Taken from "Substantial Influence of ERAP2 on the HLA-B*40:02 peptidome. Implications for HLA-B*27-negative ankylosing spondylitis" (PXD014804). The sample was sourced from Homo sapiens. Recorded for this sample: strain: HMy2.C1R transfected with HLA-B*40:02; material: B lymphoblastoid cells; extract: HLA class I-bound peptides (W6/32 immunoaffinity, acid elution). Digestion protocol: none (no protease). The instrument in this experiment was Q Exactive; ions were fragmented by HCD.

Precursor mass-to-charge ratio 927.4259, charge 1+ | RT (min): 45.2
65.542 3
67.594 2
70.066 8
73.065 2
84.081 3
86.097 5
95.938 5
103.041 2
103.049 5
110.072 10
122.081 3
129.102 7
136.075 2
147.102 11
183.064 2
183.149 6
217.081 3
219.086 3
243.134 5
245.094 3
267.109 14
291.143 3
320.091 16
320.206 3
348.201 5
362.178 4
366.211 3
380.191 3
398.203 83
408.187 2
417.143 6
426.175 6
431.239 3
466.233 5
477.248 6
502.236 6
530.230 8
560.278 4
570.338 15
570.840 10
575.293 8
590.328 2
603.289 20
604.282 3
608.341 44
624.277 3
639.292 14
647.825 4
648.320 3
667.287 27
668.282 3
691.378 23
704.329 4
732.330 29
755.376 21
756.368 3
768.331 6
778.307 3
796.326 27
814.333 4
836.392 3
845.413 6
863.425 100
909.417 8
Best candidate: GDM(ox)PIHEL - 99%
Chemical formula: C39H62N10O14S
Precursor mass error: +2.0 ppm
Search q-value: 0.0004
From protein: Mesoderm induction early response protein 1 (MIER1, Q8N108)
Observed mass: 926.419 Da
Fragment ions:
65.542 3 n/a
67.594 2 n/a
70.066 8 imm. P
73.065 2 n/a
84.081 3 n/a
86.097 5 imm. L/I
95.938 5 n/a
103.041 2 n/a
103.049 5 n/a
110.072 10 imm. H
122.081 3 n/a
129.102 7 n/a
136.075 2 n/a
147.102 11 n/a
183.064 2 n/a
183.149 6 n/a
217.081 3 n/a
219.086 3 n/a
243.134 5 y2-H2O
245.094 3 int. M(ox)P
267.109 14 int. HE
291.143 3 n/a
320.091 16 b3
320.206 3 n/a
348.201 5 int. PIH
362.178 4 n/a
366.211 3 n/a
380.191 3 y3-H2O
398.203 83 y3
408.187 2 n/a
417.143 6 b4
426.175 6 n/a
431.239 3 n/a
466.233 5 b5-CH4SO
477.248 6 int. PIHE
502.236 6 a5
530.230 8 b5
560.278 4 n/a
570.338 15 n/a
570.840 10 n/a
575.293 8 n/a
590.328 2 y5-H2O
603.289 20 b6-CH4SO
604.282 3 n/a
608.341 44 y5
624.277 3 n/a
639.292 14 a6
647.825 4 n/a
648.320 3 n/a
667.287 27 b6
668.282 3 n/a
691.378 23 y6-CH4SO
704.329 4 n/a
732.330 29 b7-CH4SO
755.376 21 y6
756.368 3 n/a
768.331 6 a7
778.307 3 n/a
796.326 27 b7
814.333 4 n/a
836.392 3 n/a
845.413 6 n/a
863.425 100 p-CH4SO
909.417 8 p-H2O